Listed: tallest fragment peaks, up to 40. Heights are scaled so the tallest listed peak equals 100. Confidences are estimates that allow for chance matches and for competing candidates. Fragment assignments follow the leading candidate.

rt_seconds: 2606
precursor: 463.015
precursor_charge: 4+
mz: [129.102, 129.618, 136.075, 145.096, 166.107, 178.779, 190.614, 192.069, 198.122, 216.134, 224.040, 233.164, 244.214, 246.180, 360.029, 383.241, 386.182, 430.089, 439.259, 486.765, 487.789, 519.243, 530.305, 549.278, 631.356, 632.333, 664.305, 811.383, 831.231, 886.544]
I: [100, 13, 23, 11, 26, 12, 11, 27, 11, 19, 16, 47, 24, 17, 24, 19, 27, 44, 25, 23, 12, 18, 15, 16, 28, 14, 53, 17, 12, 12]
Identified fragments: y(1)-H2O 129.10 | imm Y 136.08 | b(2)-H2O 198.12 | b(2) 216.13 | y(2) 246.18 | y(3) 383.24 | internal-TFH 386.18 | b(8) 2+ 439.26 | y(8) 2+ 486.77 | b(9) 2+ 487.79 | y(4) 530.31 | y(5) 631.36 | b(6)-H2O 632.33
Match: SKTAVYKVPPFTFHVK
Estimated probability: 90%
Competing matches: n/a
Monoisotopic mass: 1848.0298 Da
Matched intensity: 47%
Observed mass: 1848.031 Da

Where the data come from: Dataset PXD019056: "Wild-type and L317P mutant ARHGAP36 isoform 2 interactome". The sample comes from Mus musculus. Conditions of this sample: strain: NIH-3T3; material: fibroblast cells; treatment: retroviral transduction of ARHGAP36-LAP; time: 24 hours after transduction; medium: DMEM with 10% calf serum; extract: LAP tandem affinity purification (anti-GFP and S-protein beads), on-bead digest. Digestion protease: trypsin.